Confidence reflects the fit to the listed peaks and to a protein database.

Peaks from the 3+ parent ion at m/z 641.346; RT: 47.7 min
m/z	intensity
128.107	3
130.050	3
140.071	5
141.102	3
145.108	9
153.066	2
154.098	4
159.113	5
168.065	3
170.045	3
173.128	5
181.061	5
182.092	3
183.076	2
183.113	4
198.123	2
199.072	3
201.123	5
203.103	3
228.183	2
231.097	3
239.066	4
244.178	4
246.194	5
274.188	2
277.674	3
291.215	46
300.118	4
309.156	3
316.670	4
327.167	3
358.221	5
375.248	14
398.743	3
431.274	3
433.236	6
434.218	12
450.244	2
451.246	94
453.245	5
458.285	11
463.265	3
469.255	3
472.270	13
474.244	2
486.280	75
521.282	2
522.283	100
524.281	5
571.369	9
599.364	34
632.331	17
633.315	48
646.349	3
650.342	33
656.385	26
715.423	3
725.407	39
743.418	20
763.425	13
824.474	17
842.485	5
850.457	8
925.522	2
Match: [iTRAQ4plex]-VNQIGSVTESLQAC[Carbamidomethyl]K[iTRAQ4plex]
Probability: 99%
Other candidates: -
Calculated monoisotopic mass: 1921.0182 Da
Bonds covered: 13 of 14
Peak identities:
291.215	y1
451.246	y2
522.283	y3
650.342	y4
763.425	y5
850.457	y6
244.178	b1
358.221	b2
486.280	b3
599.364	b4
656.385	b5
743.418	b6
842.485	b7
274.188	y1-NH3
433.236	y2-H2O
434.218	y2-NH3
632.331	y4-H2O
633.315	y4-NH3
469.255	b3-NH3
725.407	b6-H2O
824.474	b7-H2O
925.522	b8-H2O
458.285	a3
571.369	a4
715.423	a6
173.128	internal VT-CO
183.113	internal VT-H2O
201.123	internal VT
203.103	internal TE-CO
231.097	internal TE
145.108	intact tag

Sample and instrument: The sample was obtained from Homo sapiens. The sample: material: brain vessel tissue; groups in itraq mix: control and three intracranial aneurysm subgroups (pooled). Digestion enzyme: trypsin. MS/MS on LTQ Orbitrap, fragmentation by HCD.